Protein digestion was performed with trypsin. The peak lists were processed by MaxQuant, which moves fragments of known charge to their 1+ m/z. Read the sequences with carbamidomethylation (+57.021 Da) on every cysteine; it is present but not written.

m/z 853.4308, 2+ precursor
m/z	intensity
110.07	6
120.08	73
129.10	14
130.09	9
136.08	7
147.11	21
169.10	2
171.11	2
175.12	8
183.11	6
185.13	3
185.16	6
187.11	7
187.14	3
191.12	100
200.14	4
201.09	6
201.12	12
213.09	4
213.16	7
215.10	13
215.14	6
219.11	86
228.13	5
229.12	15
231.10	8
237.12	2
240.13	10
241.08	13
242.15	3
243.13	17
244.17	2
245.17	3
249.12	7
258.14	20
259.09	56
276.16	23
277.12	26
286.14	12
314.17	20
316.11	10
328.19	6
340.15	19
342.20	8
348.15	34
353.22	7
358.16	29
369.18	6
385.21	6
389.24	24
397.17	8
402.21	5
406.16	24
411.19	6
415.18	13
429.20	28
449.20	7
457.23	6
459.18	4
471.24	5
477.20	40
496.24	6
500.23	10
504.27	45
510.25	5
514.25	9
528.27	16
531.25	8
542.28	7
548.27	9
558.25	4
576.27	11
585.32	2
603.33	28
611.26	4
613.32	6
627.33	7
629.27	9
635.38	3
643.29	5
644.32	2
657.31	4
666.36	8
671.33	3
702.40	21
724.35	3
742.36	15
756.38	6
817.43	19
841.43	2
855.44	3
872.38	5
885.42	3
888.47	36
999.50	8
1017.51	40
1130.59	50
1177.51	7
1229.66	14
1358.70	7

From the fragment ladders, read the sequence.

Given a precursor m/z of 853.4308 and a charge of 2+, the neutral mass equals 1704.847 Da.

The y-ion series, read from the C-terminus, with a start of 19.018 (water plus a proton):
y1 147.11: +128.09 = K
y2 276.16: +129.05 = E
y3 389.24: +113.08 = L/I
y4 504.27: +115.03 = D
y5 603.33: +99.06 = V
y6 702.40: +99.07 = V
y7 817.43: +115.03 = D
y8 888.47: +71.04 = A
y9 1017.51: +129.04 = E
y10 1130.59: +113.08 = L/I
y11 1229.66: +99.07 = V
y12 1358.70: +129.04 = E
Last y -> MH+ (whole peptide): 347.15 = a gap, left open

b series from the N-terminal end, starting value H+ (1.007):
b2 219.11: +218.10 = a gap that may be A + F (this step gives no order)
b3 348.15: +129.04 = E
b4 477.20: +129.05 = E
b5 576.27: +99.07 = V

What the steps support is <218.10>EEVLEADVVDLEK; they leave the rest open. L stands for leucine or isoleucine, which have the same mass.

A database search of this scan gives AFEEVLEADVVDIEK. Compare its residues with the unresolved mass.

218.10 Da is AF, whose residues add up to 218.106.
Peptide mass: 1704.846 Da (calculated).

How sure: 99%
Peak identities:
| m/z | ion |
|---|---|
| 120.08 | Imm-F |
| 129.10 | y1-H2O |
| 130.09 | y1-NH3 |
| 147.11 | y1 |
| 185.16 | int. VL-CO |
| 187.11 | int. DV-CO |
| 191.12 | a2 |
| 201.09 | int. EA |
| 201.12 | int. EV-CO |
| 213.16 | int. VL |
| 215.10 | int. DV |
| 215.14 | int. LE-CO |
| 219.11 | b2 |
| 229.12 | int. EV |
| 231.10 | int. EE-CO |
| 241.08 | int. EE-H2O |
| 243.13 | int. LE |
| 249.12 | int. FE-CO |
| 258.14 | y2-H2O |
| 259.09 | int. EE |
| 276.16 | y2 |
| 277.12 | int. FE |
| 286.14 | int. ADV |
| 314.17 | int. LEA |
| 316.11 | int. EAD |
| 328.19 | int. VDI |
| 340.15 | int. EEV-H2O |
| 342.20 | int. EVL |
| 348.15 | b3 |
| 358.16 | int. EEV |
| 385.21 | int. ADVV |
| 389.24 | y3 |
| 406.16 | int. FEE |
| 415.18 | int. EADV |
| 429.20 | int. LEAD |
| 449.20 | a4 |
| 457.23 | int. VDIE |
| 471.24 | int. EEVL |
| 477.20 | b4 |
| 504.27 | y4 |
| 548.27 | a5 |
| 558.25 | b5-H2O |
| 576.27 | b5 |
| 585.32 | y5-H2O |
| 603.33 | y5 |
| 702.40 | y6 |
| 817.43 | y7 |
| 888.47 | y8 |
| 999.50 | y9-H2O |
| 1017.51 | y9 |
| 1130.59 | y10 |
| 1229.66 | y11 |
| 1358.70 | y12 |